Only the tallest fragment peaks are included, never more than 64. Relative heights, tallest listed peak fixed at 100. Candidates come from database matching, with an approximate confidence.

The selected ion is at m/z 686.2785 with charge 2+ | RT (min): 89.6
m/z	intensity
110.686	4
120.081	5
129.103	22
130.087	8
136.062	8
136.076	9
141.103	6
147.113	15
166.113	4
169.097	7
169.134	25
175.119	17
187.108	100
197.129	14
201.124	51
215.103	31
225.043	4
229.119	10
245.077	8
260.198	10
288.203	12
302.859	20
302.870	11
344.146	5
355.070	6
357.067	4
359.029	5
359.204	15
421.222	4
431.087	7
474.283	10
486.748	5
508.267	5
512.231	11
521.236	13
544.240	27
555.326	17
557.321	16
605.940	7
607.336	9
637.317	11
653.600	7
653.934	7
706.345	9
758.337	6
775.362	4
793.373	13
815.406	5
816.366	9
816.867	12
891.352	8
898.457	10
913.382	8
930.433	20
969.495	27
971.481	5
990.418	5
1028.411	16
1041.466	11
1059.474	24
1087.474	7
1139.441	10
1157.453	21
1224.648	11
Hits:
- DVEDEET[Phospho]WIR 0.99
Modified residues: phosphorylation on T7 | Molecular formula: C55H83N14O25P | Monoisotopic mass: 1370.5391 Da | Mass error: +2.4 ppm | Cleavages seen: 6 of 9 | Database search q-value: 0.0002 | Residues the ladder does not order: D1-V2, E5-T7
Annotated peaks:
a2 187.108
b2 215.103
y8-H3PO4 1059.474
y8 1157.453
y7-H3PO4 930.433
y1 175.119
y7 1028.411
y4-H3PO4 557.321
y2 288.203
y3 474.283
y8-H2O 1139.441
y6 913.382
b3 344.146
y6-H3PO4 815.406

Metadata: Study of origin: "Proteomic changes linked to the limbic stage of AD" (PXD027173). The origin of the sample is Homo sapiens. Digestion of the proteins employed trypsin. Acquisition details: instrument Q Exactive HF, fragmentation HCD.